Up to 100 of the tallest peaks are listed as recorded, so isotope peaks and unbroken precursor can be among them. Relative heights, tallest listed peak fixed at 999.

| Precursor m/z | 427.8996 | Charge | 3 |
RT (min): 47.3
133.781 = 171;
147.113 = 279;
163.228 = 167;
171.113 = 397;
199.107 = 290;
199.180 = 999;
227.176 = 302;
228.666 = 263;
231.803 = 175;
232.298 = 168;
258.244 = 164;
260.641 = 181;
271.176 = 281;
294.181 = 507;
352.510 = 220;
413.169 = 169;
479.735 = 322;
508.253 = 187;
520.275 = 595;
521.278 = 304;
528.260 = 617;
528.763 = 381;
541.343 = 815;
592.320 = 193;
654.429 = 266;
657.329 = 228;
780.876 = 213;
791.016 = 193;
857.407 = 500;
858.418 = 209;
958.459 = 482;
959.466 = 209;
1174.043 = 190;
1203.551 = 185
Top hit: ILPTAEHPEFK (99%)
Mods: none
Theoretical neutral mass: 1280.6765 Da
Mass error: +0.4 ppm
Explained intensity: 65%
Bond coverage: 7 of 10
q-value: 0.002
Neutral mass: 1280.677 Da
Order not shown by the fragments: A5-E6, P8-E9
Identified fragments:
- 199.180: a2
- 528.260: y9(2+)
- 520.275: y4
- 294.181: y2
- 857.407: y7
- 958.459: y8
- 171.113: PT-CO internal
- 528.763: y9(2+) isotope
- 479.735: y8(2+)
- 521.278: y4 isotope
- 227.176: b2
- 199.107: PT internal
- 147.113: y1
- 657.329: y5
- 352.510: y9(3+)
- 959.466: y8 isotope
- 858.418: y7 isotope
- 260.641: y4(2+)

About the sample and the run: Eight temperate bacteriophages isolated from clinical enterohemorrhagic E. coli isolates were characterized by genome sequencing, electron microscopy and receptor identification. Proteomics of CsCl-purified phage particles confirmed which predicted phage proteins are present in the virions. Each run is one purified phage. Experimental condition: organism: Escherichia phage; strain: phi296; material: CsCl-purified phage particles; shiga toxin gene: absent. For digestion, trypsin was used. Recorded with HCD fragmentation (instrument: Orbitrap Fusion Lumos).